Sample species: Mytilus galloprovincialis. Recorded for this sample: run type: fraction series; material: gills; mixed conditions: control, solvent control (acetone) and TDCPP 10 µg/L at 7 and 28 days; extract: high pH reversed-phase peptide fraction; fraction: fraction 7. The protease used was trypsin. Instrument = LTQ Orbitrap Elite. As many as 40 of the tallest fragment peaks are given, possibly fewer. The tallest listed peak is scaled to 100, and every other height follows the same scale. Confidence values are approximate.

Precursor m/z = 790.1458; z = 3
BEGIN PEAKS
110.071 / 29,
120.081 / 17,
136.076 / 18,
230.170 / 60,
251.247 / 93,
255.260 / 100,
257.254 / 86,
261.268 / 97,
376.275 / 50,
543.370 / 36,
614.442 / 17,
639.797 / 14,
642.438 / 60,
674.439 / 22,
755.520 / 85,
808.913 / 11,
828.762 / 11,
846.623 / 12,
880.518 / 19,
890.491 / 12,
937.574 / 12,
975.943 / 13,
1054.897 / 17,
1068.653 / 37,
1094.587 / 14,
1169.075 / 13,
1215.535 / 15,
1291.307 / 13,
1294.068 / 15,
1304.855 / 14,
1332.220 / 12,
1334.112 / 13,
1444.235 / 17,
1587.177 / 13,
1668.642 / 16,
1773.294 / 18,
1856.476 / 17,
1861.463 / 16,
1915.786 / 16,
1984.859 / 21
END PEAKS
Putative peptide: (+229.16)-TVLVIPSENLQTAVANIK(+229.16) (very likely, 90%)
Modified residues: a TMT 6/10/11-plex tag on the N-terminus and a TMT 6/10/11-plex tag on K18
Chemical formula: C101[13C]8H188N24[15N]2O31
Mass error: +0.5 ppm
Share of listed intensity explained: 31%
Cleavages seen: 6 of 17
Source protein: Protein BCCIP homolog (MGAL_10B076697, A0A8B6EEX1)
Location: 269-286
Species: Mytilus galloprovincialis
Neutral mass: 2367.416 Da
Fragment assignments:
* 230.170 = intact tag
* 376.275 = y1
* 543.370 = b3
* 614.442 = a4
* 642.438 = b4
* 674.439 = y4
* 755.520 = b5
* 1068.653 = b8